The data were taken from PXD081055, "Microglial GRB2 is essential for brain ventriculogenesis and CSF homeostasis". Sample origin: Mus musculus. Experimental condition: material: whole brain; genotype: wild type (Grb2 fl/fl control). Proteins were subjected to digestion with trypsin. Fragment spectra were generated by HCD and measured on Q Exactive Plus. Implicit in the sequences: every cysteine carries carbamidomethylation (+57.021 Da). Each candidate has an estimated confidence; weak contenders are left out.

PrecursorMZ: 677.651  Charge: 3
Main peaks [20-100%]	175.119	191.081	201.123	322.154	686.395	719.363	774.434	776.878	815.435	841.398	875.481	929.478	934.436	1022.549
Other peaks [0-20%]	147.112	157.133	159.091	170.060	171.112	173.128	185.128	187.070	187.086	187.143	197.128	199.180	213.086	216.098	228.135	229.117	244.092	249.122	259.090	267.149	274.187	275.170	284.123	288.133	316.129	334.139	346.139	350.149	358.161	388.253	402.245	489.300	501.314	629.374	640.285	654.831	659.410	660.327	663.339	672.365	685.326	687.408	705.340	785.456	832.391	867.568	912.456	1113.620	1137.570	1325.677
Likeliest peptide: YWEDGSRPNLQSFFER
Estimated probability: 90%
Cleavages seen: 7 of 15
Species: Mus musculus
Residues whose order the peaks leave open: G5-R7, P8-Q11, S12-E15
Annotated peaks:
159.091 → immonium W
175.119 → y1
322.154 → a2
350.149 → b2
685.326 → y5
719.363 → y12^2
776.878 → y13^2
832.391 → y14-H2O^2
841.398 → y14^2
934.436 → y15^2
1137.570 → y9
Probable co-eluting peptide: VEEFSLPDALNEGQVQVR/3 at m/z 677.34, with b2 229.117, y2 274.187, b3 358.161, y3 402.245, y4 501.314, y5 629.374, y6 686.395, b6 705.340, y7 815.435, y8 929.478, y12 1325.677